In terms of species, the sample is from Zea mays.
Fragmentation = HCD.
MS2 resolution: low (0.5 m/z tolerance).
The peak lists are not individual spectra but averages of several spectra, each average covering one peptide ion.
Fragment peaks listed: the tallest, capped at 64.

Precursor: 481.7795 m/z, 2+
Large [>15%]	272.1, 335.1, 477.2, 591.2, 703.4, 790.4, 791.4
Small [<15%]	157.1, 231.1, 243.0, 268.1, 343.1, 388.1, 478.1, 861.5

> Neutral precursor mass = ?
(m/z − 1.00728) × 2 = 961.544 Da.

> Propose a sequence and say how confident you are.
TASLIAASTK
ID confidence: firm

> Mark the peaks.
335.1 y3+
477.2 y5+
703.4 y7+
790.4 y8+
861.5 y9+
231.1 y2-NH3+
388.1 y4-H2O+
343.1 y7-H2O++
243.0 b3-NH3+
478.1 y5+ iso1
791.4 y8+ iso1

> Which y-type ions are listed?
y3, y5, y7, y8 and y9.

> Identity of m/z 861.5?
m/z 861.5 is identified as y9+, representing the last 9 residues (ASLIAASTK), charge 1+.